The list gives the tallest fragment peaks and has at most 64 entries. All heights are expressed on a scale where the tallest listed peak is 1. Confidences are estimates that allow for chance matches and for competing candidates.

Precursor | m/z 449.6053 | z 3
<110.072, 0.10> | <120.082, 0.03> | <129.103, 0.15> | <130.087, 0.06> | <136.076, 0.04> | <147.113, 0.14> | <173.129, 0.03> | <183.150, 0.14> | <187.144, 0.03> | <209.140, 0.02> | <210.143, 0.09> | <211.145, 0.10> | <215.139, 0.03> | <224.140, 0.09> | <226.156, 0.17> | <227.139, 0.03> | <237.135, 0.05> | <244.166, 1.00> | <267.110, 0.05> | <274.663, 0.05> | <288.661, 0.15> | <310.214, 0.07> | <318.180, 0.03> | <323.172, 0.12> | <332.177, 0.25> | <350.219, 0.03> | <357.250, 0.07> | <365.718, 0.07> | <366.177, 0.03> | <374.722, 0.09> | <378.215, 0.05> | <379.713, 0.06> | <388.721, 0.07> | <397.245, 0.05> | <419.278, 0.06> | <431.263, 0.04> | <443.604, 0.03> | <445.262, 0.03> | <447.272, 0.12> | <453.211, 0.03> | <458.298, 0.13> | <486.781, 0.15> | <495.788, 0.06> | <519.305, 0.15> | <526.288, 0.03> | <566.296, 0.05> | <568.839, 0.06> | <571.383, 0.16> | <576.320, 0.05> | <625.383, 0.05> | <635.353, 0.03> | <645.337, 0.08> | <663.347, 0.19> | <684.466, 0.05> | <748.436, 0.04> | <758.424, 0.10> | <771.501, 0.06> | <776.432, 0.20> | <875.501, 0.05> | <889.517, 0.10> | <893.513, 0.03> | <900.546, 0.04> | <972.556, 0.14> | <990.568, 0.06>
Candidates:
* PLVHESLLTIPK - very strong, 99%
Error: -2.1 ppm | Organism: Homo sapiens | Stretches of unproven order: none
Annotation:
  110.072 H immonium
  129.103 y1-H2O+
  130.087 y1-NH3+
  147.113 y1+
  183.150 a2+
  187.144 int(LT-CO)
  209.140 int(VH-CO)
  211.145 b2+
  215.139 int(LT)
  224.140 b4++
  226.156 y2-H2O+
  227.139 y2-NH3+
  237.135 int(VH)
  244.166 y2+
  267.110 int(HE)
  288.661 b5++
  310.214 b3+
  323.172 b6-H2O++
  332.177 b6++
  350.219 int(LVH)
  357.250 y3+
  366.177 int(VHE)
  379.713 b7-H2O++
  388.721 b7++
  419.278 a4+
  443.604 prec-H2O+++
  445.262 b8++
  447.272 b4+
  453.211 int(VHES)
  458.298 y4+
  486.781 b9-H2O++
  495.788 b9++
  519.305 y9++
  568.839 y10++
  571.383 y5+
  576.320 b5+
  625.383 y11++
  635.353 a6+
  645.337 b6-H2O+
  663.347 b6+
  684.466 y6+
  748.436 a7+
  758.424 b7-H2O+
  771.501 y7+
  776.432 b7+
  889.517 b8+
  900.546 y8+
  972.556 b9-H2O+
  990.568 b9+

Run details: The material is from Homo sapiens. Precursors were fragmented using HCD.